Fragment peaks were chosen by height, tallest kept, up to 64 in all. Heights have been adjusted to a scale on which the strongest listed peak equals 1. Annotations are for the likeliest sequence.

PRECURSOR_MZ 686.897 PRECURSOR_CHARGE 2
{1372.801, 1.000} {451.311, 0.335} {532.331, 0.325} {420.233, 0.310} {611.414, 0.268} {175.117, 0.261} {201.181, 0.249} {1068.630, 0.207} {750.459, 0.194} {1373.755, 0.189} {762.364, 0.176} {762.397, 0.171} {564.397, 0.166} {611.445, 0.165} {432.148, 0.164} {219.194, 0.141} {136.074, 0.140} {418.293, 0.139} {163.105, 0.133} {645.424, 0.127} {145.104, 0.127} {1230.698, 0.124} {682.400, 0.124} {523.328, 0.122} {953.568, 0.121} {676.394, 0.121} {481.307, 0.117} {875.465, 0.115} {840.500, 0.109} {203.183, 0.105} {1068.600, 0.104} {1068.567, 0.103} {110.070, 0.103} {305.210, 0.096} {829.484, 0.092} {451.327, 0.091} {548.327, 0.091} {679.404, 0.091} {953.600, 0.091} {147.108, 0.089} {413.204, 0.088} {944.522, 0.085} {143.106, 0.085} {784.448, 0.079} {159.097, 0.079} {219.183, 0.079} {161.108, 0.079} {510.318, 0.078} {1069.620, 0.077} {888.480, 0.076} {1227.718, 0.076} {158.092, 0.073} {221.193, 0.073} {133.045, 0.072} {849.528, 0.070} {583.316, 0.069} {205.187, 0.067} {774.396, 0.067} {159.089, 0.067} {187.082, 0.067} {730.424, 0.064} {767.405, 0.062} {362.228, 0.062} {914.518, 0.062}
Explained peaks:
- y1-17, 158.092
- y1, 175.117
- whole tag, 305.210
- b1, 420.233
- y4-17, 481.307
- y5, 611.414
- b4, 762.397
- y7, 840.500
- b5, 875.465
- y8, 953.568
- b7-17, 1068.600
- precursor, 1372.801
Peptide: [iTRAQ8plex]-DLNDLPLLR (near certain, 99%)
Molecular formula: C54[13C]7H105N16[15N]O18; Theoretical neutral mass: 1371.8029 Da; Explained intensity: 31%; Bonds covered: 5 of 8; Source protein: AIG1-type G domain-containing protein (Ahy_A03g011856, A0A445DRX5); Residues: 320-328; Species: Arachis hypogaea

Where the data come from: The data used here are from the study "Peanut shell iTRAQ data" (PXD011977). Organism(s): Arachis hypogaea. Recorded for this sample: run type: fraction series; material: shell; extract: high-pH reversed-phase peptide fraction; itraq channels: mixed treatment conditions. Digestion: trypsin. The peptides were measured on TripleTOF 5600.